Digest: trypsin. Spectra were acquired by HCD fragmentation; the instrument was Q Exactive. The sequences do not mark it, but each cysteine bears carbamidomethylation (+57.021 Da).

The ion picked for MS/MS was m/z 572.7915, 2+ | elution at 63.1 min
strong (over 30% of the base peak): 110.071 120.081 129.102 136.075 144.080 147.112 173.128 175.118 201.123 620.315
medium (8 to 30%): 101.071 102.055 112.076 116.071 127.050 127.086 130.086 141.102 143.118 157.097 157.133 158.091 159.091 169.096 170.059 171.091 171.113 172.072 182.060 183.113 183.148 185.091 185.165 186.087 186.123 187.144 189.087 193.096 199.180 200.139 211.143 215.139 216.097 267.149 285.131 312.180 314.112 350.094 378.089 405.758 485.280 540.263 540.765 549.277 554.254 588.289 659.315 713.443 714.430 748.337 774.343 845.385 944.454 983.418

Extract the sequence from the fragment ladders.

The precursor, m/z 572.7915 with charge state 2+, has neutral mass 1143.568 Da.

Beginning at water plus a proton (19.018), read the y ions from the C-terminus:
y1 175.118: +156.100 = R
y2 312.180: +137.062 = H
y4 588.289: +276.109 = a gap (could be E + F, in either order)
y5 659.315: +71.026 = A
y6 774.343: +115.028 = D
y7 845.385: +71.042 = A
y8 944.454: +99.069 = V
Beyond the last y ion, up to the whole peptide (MH+): 200.12 = a gap (could be L/I + S, or T + V, in either order)

Reading, N- to C-terminus: <gap 200.12>VADA<gap 276.109>HR (unresolved stretches are given as masses).

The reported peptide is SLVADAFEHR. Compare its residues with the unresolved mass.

- SL: calculated 200.116, observed 200.12
- FE: calculated 276.111, observed 276.109
Total: 1143.567 Da calculated, 1143.568 Da from the precursor.

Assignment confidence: very high, 99%
Assignments:
ion	m/z
immonium E	102.055
immonium H	110.071
immonium F	120.081
y1-NH3	158.091
a2	173.128
y1	175.118
b2-H2O	183.113
b2	201.123
y2	312.180
y4	588.289
y5	659.315
y6	774.343
y7	845.385
y8	944.454